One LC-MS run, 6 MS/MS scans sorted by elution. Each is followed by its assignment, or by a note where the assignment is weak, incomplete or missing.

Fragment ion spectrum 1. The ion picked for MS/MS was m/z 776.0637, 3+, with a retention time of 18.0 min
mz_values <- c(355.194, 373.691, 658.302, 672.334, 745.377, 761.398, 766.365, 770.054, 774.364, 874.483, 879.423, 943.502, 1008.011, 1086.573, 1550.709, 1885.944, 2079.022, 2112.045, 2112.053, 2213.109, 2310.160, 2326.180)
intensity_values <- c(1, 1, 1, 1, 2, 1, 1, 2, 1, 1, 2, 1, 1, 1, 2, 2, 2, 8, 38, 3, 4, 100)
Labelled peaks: y19^3+ 672.33; y7 745.38; precursor-H2O^3+ 770.05; y17^2+ 879.42; y19^2+ 1008.01; y10 1086.57; y18 1885.94; b20 2079.02; y20 2112.05; y21 2213.11; precursor 2326.18
Candidate: ITPEKTDSPAAENVKPAAEETK
Assignment confidence: 0.90
Modified residues: none
Intensity explained: 70%
Cleavages seen: 8 of 21
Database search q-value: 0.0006
Organism: Flavobacterium johnsoniae
Measured neutral mass: 2325.169 Da
Order not shown by the fragments: T6-E12, N13-K15, P16-E20, T21-K22

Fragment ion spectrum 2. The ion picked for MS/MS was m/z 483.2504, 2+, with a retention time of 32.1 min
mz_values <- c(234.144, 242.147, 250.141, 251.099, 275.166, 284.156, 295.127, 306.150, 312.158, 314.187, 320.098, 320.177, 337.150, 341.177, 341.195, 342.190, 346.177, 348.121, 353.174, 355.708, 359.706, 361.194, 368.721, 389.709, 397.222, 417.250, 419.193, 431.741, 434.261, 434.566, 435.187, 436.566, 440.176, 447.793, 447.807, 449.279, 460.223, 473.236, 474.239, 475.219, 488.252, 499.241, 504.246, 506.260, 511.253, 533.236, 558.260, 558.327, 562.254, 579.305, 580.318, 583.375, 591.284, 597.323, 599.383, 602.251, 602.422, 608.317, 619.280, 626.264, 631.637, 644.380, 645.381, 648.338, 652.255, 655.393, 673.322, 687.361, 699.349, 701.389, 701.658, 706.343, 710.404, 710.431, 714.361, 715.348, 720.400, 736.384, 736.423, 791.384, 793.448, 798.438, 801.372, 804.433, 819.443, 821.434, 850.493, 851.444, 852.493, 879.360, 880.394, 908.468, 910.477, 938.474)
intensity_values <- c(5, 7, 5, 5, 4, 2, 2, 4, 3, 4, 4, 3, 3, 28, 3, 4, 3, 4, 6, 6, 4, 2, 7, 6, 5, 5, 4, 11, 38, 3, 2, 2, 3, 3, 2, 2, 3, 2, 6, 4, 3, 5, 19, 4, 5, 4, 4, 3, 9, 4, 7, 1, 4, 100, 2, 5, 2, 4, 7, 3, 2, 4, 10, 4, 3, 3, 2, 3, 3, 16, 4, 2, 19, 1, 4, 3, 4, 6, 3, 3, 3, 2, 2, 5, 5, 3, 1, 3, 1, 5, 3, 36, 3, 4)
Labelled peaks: y2 234.14; y6^2+ 355.71; y7^2+ 397.22; y4 434.26; precursor-H2O^2+ 474.24; internal DT(-h2o)LY 475.22; y5-H2O 579.31; y5 597.32; b6 619.28; y6 710.40; y7 793.45; b8-H2O 801.37; y8 908.47
Candidate: GDT(-h2o)LYSISK
Assignment confidence: 0.80
Also possible: GD(-h2o)TLYSISK (prob. 0.10)
The site of the modification is ambiguous.
Measured neutral mass: 964.486 Da

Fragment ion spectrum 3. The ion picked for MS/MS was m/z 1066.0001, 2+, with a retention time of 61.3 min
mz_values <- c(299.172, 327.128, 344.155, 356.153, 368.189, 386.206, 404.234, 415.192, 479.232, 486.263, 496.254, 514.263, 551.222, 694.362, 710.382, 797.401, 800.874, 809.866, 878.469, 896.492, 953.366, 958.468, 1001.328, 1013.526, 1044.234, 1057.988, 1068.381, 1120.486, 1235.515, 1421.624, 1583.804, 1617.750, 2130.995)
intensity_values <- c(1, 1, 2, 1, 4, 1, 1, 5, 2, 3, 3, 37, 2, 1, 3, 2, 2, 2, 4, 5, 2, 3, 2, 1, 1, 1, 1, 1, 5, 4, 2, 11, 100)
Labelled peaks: internal QAV 299.17; b3-NH3 327.13; b3 344.16; b4 415.19; a5 486.26; b5-H2O 496.25; b5 514.26; b7 710.38; b8 797.40; y15-NH3^2+ 800.87; b9-H2O 878.47; b9 896.49; y18^2+ 958.47; y10 1120.49; y11 1235.52; y13 1421.62; y15 1617.75; precursor 2131.00
Candidate: SQQAVPVSVN(deam)GGDEIVEMDR
Assignment confidence: 0.40
Also possible: something else (prob. 0.60)
Measured neutral mass: 2129.986 Da

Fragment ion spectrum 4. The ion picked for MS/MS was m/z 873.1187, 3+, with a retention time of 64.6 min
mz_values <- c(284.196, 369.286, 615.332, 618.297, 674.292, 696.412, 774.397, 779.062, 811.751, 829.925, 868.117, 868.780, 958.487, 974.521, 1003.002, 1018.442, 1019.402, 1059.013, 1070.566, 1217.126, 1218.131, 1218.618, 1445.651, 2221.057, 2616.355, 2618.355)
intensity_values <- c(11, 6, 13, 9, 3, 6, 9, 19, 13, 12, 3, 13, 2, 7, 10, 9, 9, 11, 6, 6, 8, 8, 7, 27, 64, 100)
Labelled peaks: b3 284.20; y11-NH3^2+ 615.33; y14^2+ 774.40; y22^3+ 811.75; y15-NH3^2+ 829.93; y18^2+ 1003.00; y19-NH3^2+ 1059.01; b10 1070.57; y22^2+ 1217.13; y20 2221.06
Candidate: AIVLSETLDQAN(deam)DKFLANDKSPAR
Assignment confidence: 0.30
Also possible: AIVLSETLDQANDKFLAN(deam)DKSPAR (prob. 0.25); something else (prob. 0.45)
The site of the modification is ambiguous.
Measured neutral mass: 2616.334 Da

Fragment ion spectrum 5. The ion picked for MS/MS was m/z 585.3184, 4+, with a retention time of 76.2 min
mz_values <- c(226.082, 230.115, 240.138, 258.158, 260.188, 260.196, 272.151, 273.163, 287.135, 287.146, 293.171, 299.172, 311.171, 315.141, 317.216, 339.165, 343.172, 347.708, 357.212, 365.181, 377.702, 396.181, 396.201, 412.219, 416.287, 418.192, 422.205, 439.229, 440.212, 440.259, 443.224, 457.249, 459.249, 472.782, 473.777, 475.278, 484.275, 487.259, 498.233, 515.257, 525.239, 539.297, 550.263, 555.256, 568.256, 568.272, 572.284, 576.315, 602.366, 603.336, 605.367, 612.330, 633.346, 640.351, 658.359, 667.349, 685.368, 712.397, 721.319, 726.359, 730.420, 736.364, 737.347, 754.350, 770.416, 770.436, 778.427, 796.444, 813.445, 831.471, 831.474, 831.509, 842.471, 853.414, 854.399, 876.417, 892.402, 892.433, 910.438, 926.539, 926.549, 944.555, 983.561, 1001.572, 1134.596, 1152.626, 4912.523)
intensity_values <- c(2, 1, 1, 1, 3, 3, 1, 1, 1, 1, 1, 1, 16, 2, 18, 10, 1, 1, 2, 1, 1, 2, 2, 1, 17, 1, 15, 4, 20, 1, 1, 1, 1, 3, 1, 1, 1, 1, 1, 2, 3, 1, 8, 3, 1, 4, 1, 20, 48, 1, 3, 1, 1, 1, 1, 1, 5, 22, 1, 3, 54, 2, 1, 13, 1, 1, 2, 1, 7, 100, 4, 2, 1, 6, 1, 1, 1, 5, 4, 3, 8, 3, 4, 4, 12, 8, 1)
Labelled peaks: none
Candidate: no peptide assigned
Measured neutral mass: 2337.244 Da

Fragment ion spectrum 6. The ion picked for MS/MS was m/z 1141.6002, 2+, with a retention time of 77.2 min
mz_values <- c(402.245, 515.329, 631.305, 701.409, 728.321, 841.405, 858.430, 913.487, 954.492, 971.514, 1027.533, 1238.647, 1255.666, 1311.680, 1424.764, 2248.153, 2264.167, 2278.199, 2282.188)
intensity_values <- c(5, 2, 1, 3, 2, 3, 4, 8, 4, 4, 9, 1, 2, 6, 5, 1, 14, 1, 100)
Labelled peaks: y4 402.25; y5 515.33; b6 631.31; y6 701.41; b7-NH3 728.32; b8-NH3 841.41; b8 858.43; y8 913.49; b9-NH3 954.49; b9 971.51; y9 1027.53; b12-NH3 1238.65; b12 1255.67; y12 1311.68; y13 1424.76; precursor 2282.19
Candidate: INTSTNNIIGNINPDWIGGIR
Assignment confidence: 0.90
Modified residues: none
Intensity explained: 91%
Cleavages seen: 8 of 20
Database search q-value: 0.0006
Organism: Flavobacterium johnsoniae
Measured neutral mass: 2281.186 Da
Order not shown by the fragments: I1-N6, N7-I8, G10-I12, P14-D15, G18-R21

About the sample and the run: The sample material stems from Flavobacterium johnsoniae. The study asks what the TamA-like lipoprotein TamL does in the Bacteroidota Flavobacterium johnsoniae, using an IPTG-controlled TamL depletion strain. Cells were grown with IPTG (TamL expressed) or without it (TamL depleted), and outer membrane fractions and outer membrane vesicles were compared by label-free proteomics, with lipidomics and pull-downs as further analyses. Conditions of this sample: medium: CYE medium. Protease used: trypsin. The instrument was timsTOF Pro.